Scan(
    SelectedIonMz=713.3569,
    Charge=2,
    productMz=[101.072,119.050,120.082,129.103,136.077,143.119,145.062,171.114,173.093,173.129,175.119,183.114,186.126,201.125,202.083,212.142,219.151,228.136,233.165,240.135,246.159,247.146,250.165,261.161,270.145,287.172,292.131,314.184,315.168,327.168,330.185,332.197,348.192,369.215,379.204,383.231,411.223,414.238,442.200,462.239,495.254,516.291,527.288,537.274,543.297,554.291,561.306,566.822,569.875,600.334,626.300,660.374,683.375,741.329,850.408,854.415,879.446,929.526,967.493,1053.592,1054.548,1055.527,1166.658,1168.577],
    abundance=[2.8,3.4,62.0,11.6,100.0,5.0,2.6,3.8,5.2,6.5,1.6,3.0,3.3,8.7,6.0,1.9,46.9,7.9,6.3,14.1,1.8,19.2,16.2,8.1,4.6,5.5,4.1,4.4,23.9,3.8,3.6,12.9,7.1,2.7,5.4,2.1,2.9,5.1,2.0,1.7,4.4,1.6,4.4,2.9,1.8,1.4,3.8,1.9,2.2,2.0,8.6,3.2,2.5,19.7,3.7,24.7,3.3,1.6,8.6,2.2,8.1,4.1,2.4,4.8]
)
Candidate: GSLNSLIDMYQGK, high, 99%
Mods: none | Molecular formula: C61H100N16O21S | Error: +1.6 ppm | Matched intensity: 50% | Source protein: Uncharacterized protein YvgK (yvgK, O32207) | Neutral mass: 1424.699 Da | Order not fixed by the main ion series: G1-S2, N4-S5, M9-Y10, Q11-K13
Assignments: 332.20 (y3) | 626.30 (y5) | 741.33 (y6) | 854.42 (y7) | 967.49 (y8) | 1168.58 (y10) | 145.06 (b2) | 129.10 (y1-H2O) | 186.13 (y2-H2O) | 314.18 (y3-H2O) | 315.17 (y3-NH3) | 240.14 (b3-H2O) | 442.20 (b5-NH3) | 173.13 (int SL-CO) | 183.11 (int SL-H2O) | 201.13 (int SL) | 202.08 (int NS) | 228.14 (int LN) | 292.13 (int YQ) | 101.07 (immonium Q) | 136.08 (immonium Y)

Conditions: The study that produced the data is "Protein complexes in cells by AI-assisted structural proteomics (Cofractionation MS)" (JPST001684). The origin of the sample is Bacillus subtilis subsp. subtilis str. 168. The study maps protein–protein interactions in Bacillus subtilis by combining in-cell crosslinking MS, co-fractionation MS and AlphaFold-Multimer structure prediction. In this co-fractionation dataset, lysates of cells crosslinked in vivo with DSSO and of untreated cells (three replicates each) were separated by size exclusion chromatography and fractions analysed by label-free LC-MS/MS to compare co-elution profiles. Protease: trypsin. The experiment used Q Exactive as its mass spectrometer.